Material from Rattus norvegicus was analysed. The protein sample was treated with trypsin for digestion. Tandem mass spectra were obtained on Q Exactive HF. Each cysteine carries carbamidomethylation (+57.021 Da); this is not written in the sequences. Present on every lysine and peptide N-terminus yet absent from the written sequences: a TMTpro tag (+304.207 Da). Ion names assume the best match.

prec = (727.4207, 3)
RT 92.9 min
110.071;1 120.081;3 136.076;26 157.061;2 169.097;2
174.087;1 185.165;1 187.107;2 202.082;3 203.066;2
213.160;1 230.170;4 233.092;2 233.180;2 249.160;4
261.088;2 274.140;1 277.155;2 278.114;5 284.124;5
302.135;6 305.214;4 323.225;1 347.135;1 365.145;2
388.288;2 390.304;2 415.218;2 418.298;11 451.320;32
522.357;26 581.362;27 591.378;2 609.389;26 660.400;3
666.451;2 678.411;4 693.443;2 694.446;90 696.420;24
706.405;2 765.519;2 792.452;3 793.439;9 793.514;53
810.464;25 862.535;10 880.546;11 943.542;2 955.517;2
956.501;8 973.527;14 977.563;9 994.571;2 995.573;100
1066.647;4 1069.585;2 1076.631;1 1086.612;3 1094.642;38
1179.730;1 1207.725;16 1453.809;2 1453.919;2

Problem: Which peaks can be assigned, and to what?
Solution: 451.320 = y1, 522.357 = y2, 609.389 = y3, 696.420 = y4, 810.464 = y5, 973.527 = y6, 1086.612 = y7, 418.298 = b1, 581.362 = b2, 694.446 = b3, 793.514 = b4, 880.546 = b5, 995.573 = b6, 1094.642 = b7, 1207.725 = b8, 591.378 = y3-H2O, 678.411 = y4-H2O, 792.452 = y5-H2O, 793.439 = y5-NH3, 955.517 = y6-H2O, 956.501 = y6-NH3, 1069.585 = y7-NH3, 862.535 = b5-H2O, 977.563 = b6-H2O, 1076.631 = b7-H2O, 390.304 = a1, 666.451 = a3, 765.519 = a4, 1066.647 = a7, 1179.730 = a8, 169.097 = internal VS-H2O, 174.087 = internal NS-CO, 185.165 = internal LV-CO, 187.107 = internal VS, 202.082 = internal NS, 203.066 = internal SD, 213.160 = internal LV, 249.160 = internal YL-CO, 277.155 = internal YL, 278.114 = internal YN, 284.124 = internal VSD-H2O, 302.135 = internal VSD, 347.135 = internal YNS-H2O, 365.145 = internal YNS, 415.218 = internal LVSD, 136.076 = immonium Y, 305.214 = cleaved tag

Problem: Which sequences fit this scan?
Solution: LYLVSDVLYNSSAK
Probability correct: 99%
Other possibilities: none found

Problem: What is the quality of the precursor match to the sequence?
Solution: From the calculated m/z, 727.4201, an error of +0.8 ppm follows.

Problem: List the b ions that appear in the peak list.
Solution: b1, b2, b3, b4, b5, b6, b7 and b8.

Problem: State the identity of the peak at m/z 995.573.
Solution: Ion b6 is the peak at m/z 995.573: the first 6 residues (LYLVSD), charge 1+.